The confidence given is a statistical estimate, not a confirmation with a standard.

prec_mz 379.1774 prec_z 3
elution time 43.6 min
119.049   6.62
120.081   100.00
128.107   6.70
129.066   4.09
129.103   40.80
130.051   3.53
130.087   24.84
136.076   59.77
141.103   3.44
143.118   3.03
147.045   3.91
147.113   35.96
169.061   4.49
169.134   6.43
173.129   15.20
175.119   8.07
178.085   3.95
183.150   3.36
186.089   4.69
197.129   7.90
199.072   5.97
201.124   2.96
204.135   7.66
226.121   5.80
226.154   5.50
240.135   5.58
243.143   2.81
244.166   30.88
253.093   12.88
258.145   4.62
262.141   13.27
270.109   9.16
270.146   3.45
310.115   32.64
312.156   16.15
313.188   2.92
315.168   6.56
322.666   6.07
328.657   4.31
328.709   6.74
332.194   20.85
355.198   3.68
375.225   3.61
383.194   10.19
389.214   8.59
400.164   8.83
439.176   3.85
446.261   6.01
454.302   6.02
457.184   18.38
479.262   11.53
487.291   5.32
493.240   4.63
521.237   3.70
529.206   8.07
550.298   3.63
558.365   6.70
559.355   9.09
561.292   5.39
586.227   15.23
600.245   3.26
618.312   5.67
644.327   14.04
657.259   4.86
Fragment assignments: y1 +K = 147.113 | y3 +GQ = 332.194 | y4 +F = 479.262 | y4++ = 240.135 | y5 +A = 550.298 | b2 +DH[+57.0215] = 310.115 | b3 +F = 457.184 | b4 +E = 586.227 | b5 +A = 657.259 | y1-H2O = 129.103 | y1-NH3 = 130.087 | y2-NH3 = 258.145 | y3-NH3 = 315.168 | b3-H2O = 439.176 | Imm-F = 120.081
Call: DH[+57.0215]FEAFGQK - about even; alternatively [+57.0215]-DHFEAFGQK - less likely; alternatively D[+57.0215]HFEAFGQK - less likely
The doubt is over which residue is modified.

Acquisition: Organism(s): Bombyx mori. Conditions of this sample: material: whole animal; time: pupa, day 3 post-pupation; stage: pupa. Digestion enzyme: trypsin. How were the spectra acquired? On Orbitrap Exploris 480, using HCD.